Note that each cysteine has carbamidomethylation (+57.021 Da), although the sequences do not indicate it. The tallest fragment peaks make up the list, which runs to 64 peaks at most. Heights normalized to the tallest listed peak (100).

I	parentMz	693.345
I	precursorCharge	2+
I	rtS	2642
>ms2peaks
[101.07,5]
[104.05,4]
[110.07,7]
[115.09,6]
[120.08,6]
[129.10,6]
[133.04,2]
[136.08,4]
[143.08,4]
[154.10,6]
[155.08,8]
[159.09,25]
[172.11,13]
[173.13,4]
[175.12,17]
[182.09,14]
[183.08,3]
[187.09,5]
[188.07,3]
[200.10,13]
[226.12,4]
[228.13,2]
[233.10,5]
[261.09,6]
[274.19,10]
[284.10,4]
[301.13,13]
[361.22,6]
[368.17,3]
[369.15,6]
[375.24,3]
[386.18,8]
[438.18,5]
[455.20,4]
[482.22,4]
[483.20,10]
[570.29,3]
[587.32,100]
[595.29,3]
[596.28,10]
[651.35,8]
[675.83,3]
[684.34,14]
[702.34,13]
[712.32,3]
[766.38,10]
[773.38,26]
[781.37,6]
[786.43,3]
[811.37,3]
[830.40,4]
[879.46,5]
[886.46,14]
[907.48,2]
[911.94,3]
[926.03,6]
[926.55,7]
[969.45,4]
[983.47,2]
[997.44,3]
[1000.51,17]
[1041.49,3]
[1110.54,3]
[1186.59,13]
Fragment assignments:
101.07: a1
159.09: imm. W
172.11: a2
175.12: y1
182.09: b2-18
183.08: b2-17
200.10: b2
228.13: internal NL
274.19: y2
301.13: internal WN
361.22: y3
368.17: b3-18
369.15: b3-17
386.18: b3
482.22: b4-18
483.20: b4-17
570.29: y5-17
587.32: y5
596.28: b5-17
702.34: y6
773.38: y7
781.37: b7-18
886.46: y8
983.47: y9-17
1000.51: y9
1186.59: y10
Possible identities:
1. QAWNLADPESVR (firm, 99%)
Molecular formula: C60H92N18O20; Theoretical neutral mass: 1384.6735 Da; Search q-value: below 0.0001; Organism: Frankia alni; Measured neutral mass: 1384.675 Da

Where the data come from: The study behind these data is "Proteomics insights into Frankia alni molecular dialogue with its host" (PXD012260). The sample was obtained from Frankia alni ACN14a. Conditions of this sample: strain: ACN14a. Protease for the digest: trypsin. The peptides were measured on Q Exactive.